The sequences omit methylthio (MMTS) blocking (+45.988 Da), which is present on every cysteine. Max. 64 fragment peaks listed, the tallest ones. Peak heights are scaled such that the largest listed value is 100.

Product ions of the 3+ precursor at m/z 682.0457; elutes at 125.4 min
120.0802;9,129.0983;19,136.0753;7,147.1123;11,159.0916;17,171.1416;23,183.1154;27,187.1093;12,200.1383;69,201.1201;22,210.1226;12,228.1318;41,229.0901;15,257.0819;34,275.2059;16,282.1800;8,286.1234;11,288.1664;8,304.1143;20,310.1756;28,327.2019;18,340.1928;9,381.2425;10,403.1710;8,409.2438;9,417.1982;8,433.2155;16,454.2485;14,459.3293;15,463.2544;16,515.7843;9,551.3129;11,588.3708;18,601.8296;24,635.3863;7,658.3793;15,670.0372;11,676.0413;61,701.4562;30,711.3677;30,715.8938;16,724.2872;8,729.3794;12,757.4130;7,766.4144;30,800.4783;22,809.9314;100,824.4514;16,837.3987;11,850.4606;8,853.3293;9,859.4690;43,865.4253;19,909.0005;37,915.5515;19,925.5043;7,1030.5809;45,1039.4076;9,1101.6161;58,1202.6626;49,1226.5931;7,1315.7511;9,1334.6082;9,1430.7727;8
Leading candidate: QVVVSTDLTADDVLEALKK
P(correct): 99%
Modifications: none | Calculated monoisotopic mass: 2043.1100 Da | Error: +2.6 ppm | Observed mass: 2043.115 Da | Order taken from the database: Q1-V2, D12-V13, A16-L17
Peaks accounted for:
120.0802;9 "?",129.0983;19 "?",136.0753;7 "?",147.1123;11 "y1",159.0916;17 "?",171.1416;23 "?",183.1154;27 "?",187.1093;12 "int VS",200.1383;69 "a2",201.1201;22 "?",210.1226;12 "b2-H2O",228.1318;41 "b2",229.0901;15 "?",257.0819;34 "?",275.2059;16 "y2",282.1800;8 "?",286.1234;11 "?",288.1664;8 "?",304.1143;20 "int STD",310.1756;28 "b3-NH3",327.2019;18 "b3",340.1928;9 "?",381.2425;10 "?",403.1710;8 "?",409.2438;9 "b4-NH3",417.1982;8 "int STDL",433.2155;16 "?",454.2485;14 "?",459.3293;15 "y4",463.2544;16 "?",515.7843;9 "?",551.3129;11 "y10++",588.3708;18 "y5",601.8296;24 "y11++",635.3863;7 "?",658.3793;15 "y12++",670.0372;11 "?",676.0413;61 "precursor-H2O+++",701.4562;30 "y6",711.3677;30 "b7-H2O",715.8938;16 "y13++",724.2872;8 "?",729.3794;12 "b7",757.4130;7 "y14-H2O++",766.4144;30 "y14++",800.4783;22 "?",809.9314;100 "y15++",824.4514;16 "b8-H2O",837.3987;11 "?",850.4606;8 "y16-H2O++",853.3293;9 "?",859.4690;43 "y16++",865.4253;19 "?",909.0005;37 "y17++",915.5515;19 "y8",925.5043;7 "b9-H2O",1030.5809;45 "y9",1039.4076;9 "?",1101.6161;58 "y10",1202.6626;49 "y11",1226.5931;7 "b12-H2O",1315.7511;9 "y12",1334.6082;9 "?",1430.7727;8 "y13"

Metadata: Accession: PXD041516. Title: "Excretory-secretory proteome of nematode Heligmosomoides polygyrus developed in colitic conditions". Taxon: Heligmosomoides polygyrus bakeri. Conditions of this sample: material: excretory-secretory products; time: L4 stage (6 days post infection). Protease: trypsin. The instrument in this experiment was LTQ Orbitrap Elite.